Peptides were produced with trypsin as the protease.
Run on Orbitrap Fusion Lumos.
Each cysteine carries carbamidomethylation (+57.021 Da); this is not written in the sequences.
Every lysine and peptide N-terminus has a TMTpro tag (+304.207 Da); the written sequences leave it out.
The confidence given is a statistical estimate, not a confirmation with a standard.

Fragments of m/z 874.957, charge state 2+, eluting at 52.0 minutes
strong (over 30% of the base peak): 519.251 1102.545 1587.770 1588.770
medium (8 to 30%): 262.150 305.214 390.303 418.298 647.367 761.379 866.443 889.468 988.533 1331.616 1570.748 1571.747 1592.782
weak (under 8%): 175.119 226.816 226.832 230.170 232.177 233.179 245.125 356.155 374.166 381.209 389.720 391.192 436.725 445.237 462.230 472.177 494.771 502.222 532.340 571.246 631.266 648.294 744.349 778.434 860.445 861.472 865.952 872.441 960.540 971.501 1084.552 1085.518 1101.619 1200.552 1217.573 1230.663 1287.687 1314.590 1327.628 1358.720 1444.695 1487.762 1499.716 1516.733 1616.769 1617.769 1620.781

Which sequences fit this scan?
{"INDNQVIEGAESR": "99%"}

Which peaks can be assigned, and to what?
175.12 y1
262.15 y2
391.19 y3
462.23 y4
519.25 y5
648.29 y6
761.38 y7
860.45 y8
1102.55 y10
1217.57 y11
1331.62 y12
418.30 b1
532.34 b2
647.37 b3
889.47 b5
988.53 b6
1101.62 b7
1230.66 b8
1287.69 b9
1358.72 b10
1487.76 b11
245.13 y2-NH3
374.17 y3-NH3
502.22 y5-NH3
631.27 y6-NH3
744.35 y7-NH3
1085.52 y10-NH3
1200.55 y11-NH3
1314.59 y12-NH3
872.44 b5-NH3
971.50 b6-NH3
390.30 a1
861.47 a5
960.54 a6
865.95 precursor-H2O^2
866.44 precursor-NH3^2
472.18 internal NDNQ
305.21 intact tag